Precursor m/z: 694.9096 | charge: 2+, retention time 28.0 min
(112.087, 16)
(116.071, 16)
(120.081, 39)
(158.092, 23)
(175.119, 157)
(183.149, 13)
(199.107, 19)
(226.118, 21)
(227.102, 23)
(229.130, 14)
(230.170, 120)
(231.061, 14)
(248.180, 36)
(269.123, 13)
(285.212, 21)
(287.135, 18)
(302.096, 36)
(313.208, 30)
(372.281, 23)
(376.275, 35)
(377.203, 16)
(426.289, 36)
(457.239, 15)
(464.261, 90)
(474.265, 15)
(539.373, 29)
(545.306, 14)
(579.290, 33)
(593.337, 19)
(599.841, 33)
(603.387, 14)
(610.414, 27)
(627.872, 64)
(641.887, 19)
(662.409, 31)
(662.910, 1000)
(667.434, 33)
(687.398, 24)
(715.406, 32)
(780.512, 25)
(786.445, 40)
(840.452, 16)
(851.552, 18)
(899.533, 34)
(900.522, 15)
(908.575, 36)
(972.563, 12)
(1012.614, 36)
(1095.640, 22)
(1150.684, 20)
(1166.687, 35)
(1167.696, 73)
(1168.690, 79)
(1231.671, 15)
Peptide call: (tmt)-M(ox)LLAGLAGLER - 99%
Modified residues: a TMT 6/10/11-plex tag on the N-terminus and oxidation on M1; Chemical formula: C58[13C]4H110N15[15N]O17S; Calculated monoisotopic mass: 1387.8060 Da; Error: -1.0 ppm; Cleavages seen: 8 of 10; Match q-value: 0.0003
Explained peaks:
175.119 → y1
474.265 → y4
545.306 → y5
715.406 → y7
786.445 → y8
899.533 → y9
1012.614 → y10
377.203 → b1
972.563 → b8
158.092 → y1-NH3
287.135 → y2-NH3
457.239 → y4-NH3
426.289 → b2-CH4SO
539.373 → b3-CH4SO
610.414 → b4-CH4SO
667.434 → b5-CH4SO
780.512 → b6-CH4SO
851.552 → b7-CH4SO
908.575 → b8-CH4SO
662.910 → precursor-CH4SO²⁺
112.087 → imm(R-NH3)
230.170 → tag ion

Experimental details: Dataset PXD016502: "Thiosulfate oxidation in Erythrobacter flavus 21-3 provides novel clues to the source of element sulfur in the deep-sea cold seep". The origin of the sample is Qipengyuania flava. Cells lysed in 8 M urea with sonication, reduced, alkylated and digested with trypsin; TMT labelled; high-pH reversed-phase fractionation into 18 fractions; nanoLC-MS/MS on a Q Exactive Plus with an EASY-nLC 1000. Conditions of this sample: strain: 21-3; genome: CP032228; material: cells; genotype: wild type; medium: 2216E marine broth in artificial seawater. The digestion used trypsin. The instrument in this experiment was Q Exactive Plus; ions were fragmented by HCD.